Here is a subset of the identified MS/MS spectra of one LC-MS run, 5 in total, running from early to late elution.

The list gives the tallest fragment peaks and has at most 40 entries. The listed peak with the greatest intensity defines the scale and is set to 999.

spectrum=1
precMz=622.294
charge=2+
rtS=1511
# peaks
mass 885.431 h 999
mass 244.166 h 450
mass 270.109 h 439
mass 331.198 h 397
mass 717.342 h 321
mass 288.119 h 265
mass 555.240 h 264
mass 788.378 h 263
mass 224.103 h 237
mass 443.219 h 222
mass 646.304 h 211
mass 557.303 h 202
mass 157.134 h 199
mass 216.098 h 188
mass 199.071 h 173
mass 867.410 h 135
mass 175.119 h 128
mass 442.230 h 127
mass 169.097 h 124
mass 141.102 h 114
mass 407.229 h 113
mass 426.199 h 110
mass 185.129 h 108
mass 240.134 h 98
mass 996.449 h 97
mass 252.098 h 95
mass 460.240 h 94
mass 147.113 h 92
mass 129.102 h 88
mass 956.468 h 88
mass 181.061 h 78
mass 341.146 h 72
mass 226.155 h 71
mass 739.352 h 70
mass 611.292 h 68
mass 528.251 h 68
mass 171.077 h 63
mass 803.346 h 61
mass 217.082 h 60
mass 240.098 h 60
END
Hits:
#1 ESAAPAAGEEPSK (98%)
PTMs: none
Calculated monoisotopic mass: 1242.5728 Da
Bond coverage: 9 of 12
Source protein: Brain acid soluble protein 1 (BASP1, P80723)
Residues: 131-143
Observed mass: 1242.573 Da
Assigned peaks: {"y1-H2O": 129.102, "internal AP-CO": 141.102, "y1": 147.113, "internal AP": 169.097, "b2-H2O": 199.071, "b2": 217.082, "internal AAP": 240.134, "b3-H2O": 270.109, "b3": 288.119, "y3": 331.198, "b4-H2O": 341.146, "internal PAAGE": 426.199, "y4-H2O": 442.230, "y9++": 443.219, "y4": 460.240, "internal PAAGEE": 555.240, "y6": 646.304, "y7": 717.342, "y8": 788.378, "y9": 885.431, "y10": 956.468}

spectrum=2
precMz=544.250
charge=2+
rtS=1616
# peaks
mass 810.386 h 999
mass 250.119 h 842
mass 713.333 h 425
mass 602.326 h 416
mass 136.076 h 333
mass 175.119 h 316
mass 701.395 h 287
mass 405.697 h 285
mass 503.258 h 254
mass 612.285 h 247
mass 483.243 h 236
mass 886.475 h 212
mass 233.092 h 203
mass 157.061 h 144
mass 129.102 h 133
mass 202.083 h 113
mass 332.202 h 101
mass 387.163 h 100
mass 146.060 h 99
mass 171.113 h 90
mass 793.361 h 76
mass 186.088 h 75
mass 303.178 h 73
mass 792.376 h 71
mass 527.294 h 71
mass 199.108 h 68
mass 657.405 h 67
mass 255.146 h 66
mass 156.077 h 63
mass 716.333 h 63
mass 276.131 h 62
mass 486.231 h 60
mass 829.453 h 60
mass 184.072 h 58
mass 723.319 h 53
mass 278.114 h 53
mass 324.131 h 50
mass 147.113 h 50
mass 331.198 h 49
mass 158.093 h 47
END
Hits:
#1 NYPTEGNHR (99%)
PTMs: none
Calculated monoisotopic mass: 1086.4843 Da
Bond coverage: 5 of 8
Source protein: NIF3-like protein 1 (NIF3L1, Q9GZT8)
Residues: 160-168
Observed mass: 1086.485 Da
Assigned peaks: {"Imm-Y": 136.076, "y1-NH3": 158.093, "internal PT-CO": 171.113, "y1": 175.119, "internal PT": 199.108, "a2": 250.119, "b2": 278.114, "y7++": 405.697, "y4": 483.243, "y5": 612.285, "y6": 713.333, "y7-H2O": 792.376, "y7-NH3": 793.361, "y7": 810.386}

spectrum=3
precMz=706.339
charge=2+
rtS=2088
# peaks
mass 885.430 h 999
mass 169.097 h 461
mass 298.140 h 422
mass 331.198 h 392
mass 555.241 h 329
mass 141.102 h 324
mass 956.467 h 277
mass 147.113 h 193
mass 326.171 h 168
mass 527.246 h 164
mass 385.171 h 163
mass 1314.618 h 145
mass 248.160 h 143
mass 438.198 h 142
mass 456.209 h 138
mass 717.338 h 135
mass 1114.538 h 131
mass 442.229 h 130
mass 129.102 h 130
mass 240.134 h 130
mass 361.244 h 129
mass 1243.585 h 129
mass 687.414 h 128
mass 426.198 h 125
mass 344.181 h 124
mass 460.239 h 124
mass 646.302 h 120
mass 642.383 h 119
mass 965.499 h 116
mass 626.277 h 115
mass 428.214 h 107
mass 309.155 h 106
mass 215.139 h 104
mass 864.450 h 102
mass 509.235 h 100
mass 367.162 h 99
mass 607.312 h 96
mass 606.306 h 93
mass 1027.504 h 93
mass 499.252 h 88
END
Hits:
#1 PAESAAPAAGEEPSK (99%)
PTMs: none
Calculated monoisotopic mass: 1410.6627 Da
Bond coverage: 11 of 14
Source protein: Brain acid soluble protein 1 (BASP1, P80723)
Residues: 129-143
Observed mass: 1410.663 Da
Assigned peaks: {"y1-H2O": 129.102, "a2": 141.102, "y1": 147.113, "b2": 169.097, "internal AAP": 240.134, "b3": 298.140, "y3": 331.198, "b4-H2O": 367.162, "b4": 385.171, "internal PAAGE": 426.198, "a5": 428.214, "b5-H2O": 438.198, "y4-H2O": 442.229, "b5": 456.209, "y4": 460.239, "a6": 499.252, "b6-H2O": 509.235, "b6": 527.246, "internal PAAGEE": 555.241, "y6": 646.302, "y7": 717.338, "y9": 885.430, "y10": 956.467, "y11": 1027.504, "y12": 1114.538, "y13": 1243.585, "y14": 1314.618}

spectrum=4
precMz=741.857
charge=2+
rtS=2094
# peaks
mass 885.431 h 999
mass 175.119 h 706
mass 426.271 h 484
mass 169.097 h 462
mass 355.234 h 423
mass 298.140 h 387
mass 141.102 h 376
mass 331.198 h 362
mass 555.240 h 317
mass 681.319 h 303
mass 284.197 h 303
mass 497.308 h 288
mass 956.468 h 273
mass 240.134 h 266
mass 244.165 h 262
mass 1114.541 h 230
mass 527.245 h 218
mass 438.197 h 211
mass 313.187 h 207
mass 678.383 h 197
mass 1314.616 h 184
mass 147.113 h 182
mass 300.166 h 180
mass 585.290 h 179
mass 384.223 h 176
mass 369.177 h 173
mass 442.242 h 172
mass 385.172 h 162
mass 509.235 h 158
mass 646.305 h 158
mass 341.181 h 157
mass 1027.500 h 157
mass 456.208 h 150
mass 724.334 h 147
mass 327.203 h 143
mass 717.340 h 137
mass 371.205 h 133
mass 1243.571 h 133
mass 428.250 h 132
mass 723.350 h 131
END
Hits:
#1 APAESAAPAAGEEPSK (99%)
PTMs: none
Calculated monoisotopic mass: 1481.6998 Da
Bond coverage: 10 of 15
Source protein: Brain acid soluble protein 1 (BASP1, P80723)
Residues: 128-143
Observed mass: 1481.699 Da
Assigned peaks: {"a2": 141.102, "y1": 147.113, "b2": 169.097, "b3": 240.134, "internal PAE": 298.140, "y3-H2O": 313.187, "y3": 331.198, "a4": 341.181, "b4": 369.177, "internal PAES": 385.172, "b5-H2O": 438.197, "b5": 456.208, "b6-H2O": 509.235, "b6": 527.245, "internal PAAGEE": 555.240, "y6": 646.305, "y7": 717.340, "y9": 885.431, "y10": 956.468, "y11": 1027.500, "y12": 1114.541, "y13": 1243.571, "y14": 1314.616}

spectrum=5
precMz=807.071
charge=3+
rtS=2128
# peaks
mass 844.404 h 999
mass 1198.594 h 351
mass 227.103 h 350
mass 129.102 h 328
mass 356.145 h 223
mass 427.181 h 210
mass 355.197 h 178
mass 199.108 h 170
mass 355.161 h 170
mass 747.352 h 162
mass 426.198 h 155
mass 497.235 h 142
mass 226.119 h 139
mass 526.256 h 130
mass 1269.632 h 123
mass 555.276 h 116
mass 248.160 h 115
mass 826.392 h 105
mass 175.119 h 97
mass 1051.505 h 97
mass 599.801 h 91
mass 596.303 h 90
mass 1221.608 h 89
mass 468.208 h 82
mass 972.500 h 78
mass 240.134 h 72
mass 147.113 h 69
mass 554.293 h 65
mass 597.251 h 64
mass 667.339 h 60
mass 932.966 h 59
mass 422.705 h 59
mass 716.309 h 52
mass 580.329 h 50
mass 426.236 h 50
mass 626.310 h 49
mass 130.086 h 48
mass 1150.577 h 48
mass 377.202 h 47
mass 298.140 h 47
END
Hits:
#1 PQ(+0.98)EAKPQEAAVAPEKPPASDETK (95%)
PTMs: deamidation on Q2
Calculated monoisotopic mass: 2418.1914 Da
Bond coverage: 13 of 22
Source protein: Myristoylated alanine-rich C-kinase substrate (MARCKS, P29966)
Residues: 234-256
Observed mass: 2418.191 Da
Assigned peaks: {"y1-H2O": 129.102, "y1-NH3": 130.086, "y1": 147.113, "a2": 199.108, "internal PQ": 226.119, "b2": 227.103, "y2": 248.160, "internal APE": 298.140, "internal PQE": 355.161, "internal PEK": 355.197, "b3": 356.145, "y3": 377.202, "y8++": 422.705, "internal PQEA": 426.198, "internal EAKP": 426.236, "b4": 427.181, "internal PPASD": 468.208, "internal PQEAA": 497.235, "b10++": 526.256, "b5": 555.276, "internal PQEAAV": 596.303, "internal PPASDE": 597.251, "y11++": 599.801, "y12-H2O++": 626.310, "y7": 747.352, "y8-H2O": 826.392, "y8": 844.404, "y18++": 932.966, "y9": 972.500, "b10": 1051.505, "b11": 1150.577, "y11": 1198.594, "b12": 1221.608, "y12": 1269.632}

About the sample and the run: The specimen is from Homo sapiens. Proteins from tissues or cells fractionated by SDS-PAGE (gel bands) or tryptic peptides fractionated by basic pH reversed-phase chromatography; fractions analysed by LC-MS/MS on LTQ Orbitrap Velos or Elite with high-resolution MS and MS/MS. Recorded for this sample: clinical group: histologically normal; time: fetal; material: brain; extract: basic reversed-phase peptide fractionation; method: basic reversed-phase fractionation, LTQ Orbitrap Elite; fraction: 15. Fragmentation: HCD.